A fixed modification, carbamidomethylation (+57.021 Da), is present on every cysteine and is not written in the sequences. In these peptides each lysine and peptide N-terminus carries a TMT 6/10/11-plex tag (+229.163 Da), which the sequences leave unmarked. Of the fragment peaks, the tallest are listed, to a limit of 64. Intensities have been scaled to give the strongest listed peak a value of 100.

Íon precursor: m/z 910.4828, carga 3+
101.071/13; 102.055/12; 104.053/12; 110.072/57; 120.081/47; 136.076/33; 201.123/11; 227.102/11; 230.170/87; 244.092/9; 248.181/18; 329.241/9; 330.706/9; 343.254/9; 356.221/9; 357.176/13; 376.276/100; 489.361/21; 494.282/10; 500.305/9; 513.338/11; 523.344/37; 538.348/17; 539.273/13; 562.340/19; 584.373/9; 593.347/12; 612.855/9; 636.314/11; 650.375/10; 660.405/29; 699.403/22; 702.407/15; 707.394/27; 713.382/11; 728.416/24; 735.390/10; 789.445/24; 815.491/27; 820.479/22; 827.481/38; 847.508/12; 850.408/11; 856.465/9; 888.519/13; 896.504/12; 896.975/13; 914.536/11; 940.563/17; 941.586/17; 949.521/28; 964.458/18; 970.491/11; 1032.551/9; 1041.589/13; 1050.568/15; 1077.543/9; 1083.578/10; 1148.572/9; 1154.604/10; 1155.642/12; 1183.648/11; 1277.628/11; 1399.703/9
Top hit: YTVGGLETFDSLTDLVEHFK (confident, 99%)
Mods: only the fixed ones
Error: -3.7 ppm
Intensity explained: 52%
Species: Homo sapiens
Measured neutral mass: 2728.427 Da
Annotation:
101.071/13 = unknown; 102.055/12 = immonium E; 104.053/12 = unknown; 110.072/57 = immonium H; 120.081/47 = immonium F; 136.076/33 = immonium Y; 201.123/11 = internal TV; 227.102/11 = unknown; 230.170/87 = cleaved tag; 244.092/9 = unknown; 248.181/18 = unknown; 329.241/9 = unknown; 330.706/9 = y3^2; 343.254/9 = unknown; 356.221/9 = unknown; 357.176/13 = internal GGLE; 376.276/100 = y1; 489.361/21 = unknown; 494.282/10 = b2; 500.305/9 = unknown; 513.338/11 = unknown; 523.344/37 = y2; 538.348/17 = unknown; 539.273/13 = unknown; 562.340/19 = unknown; 584.373/9 = unknown; 593.347/12 = b3; 612.855/9 = unknown; 636.314/11 = unknown; 650.375/10 = b4; 660.405/29 = y3; 699.403/22 = unknown; 702.407/15 = unknown; 707.394/27 = b5; 713.382/11 = unknown; 728.416/24 = unknown; 735.390/10 = unknown; 789.445/24 = y4; 815.491/27 = unknown; 820.479/22 = b6; 827.481/38 = unknown; 847.508/12 = unknown; 850.408/11 = unknown; 856.465/9 = unknown; 888.519/13 = y5; 896.504/12 = unknown; 896.975/13 = unknown; 914.536/11 = unknown; 940.563/17 = unknown; 941.586/17 = unknown; 949.521/28 = b7; 964.458/18 = unknown; 970.491/11 = unknown; 1032.551/9 = b8-H2O; 1041.589/13 = unknown; 1050.568/15 = b8; 1077.543/9 = unknown; 1083.578/10 = unknown; 1148.572/9 = unknown; 1154.604/10 = unknown; 1155.642/12 = unknown; 1183.648/11 = unknown; 1277.628/11 = unknown; 1399.703/9 = b11

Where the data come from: Sample origin: Homo sapiens. The sample: run type: fraction series; material: synovial tissue; mixed groups: rheumatoid arthritis pools and osteoarthritis pools; extract: high pH reversed-phase peptide fraction. Cleavage enzyme: trypsin. How were the spectra acquired? On Q Exactive, using HCD.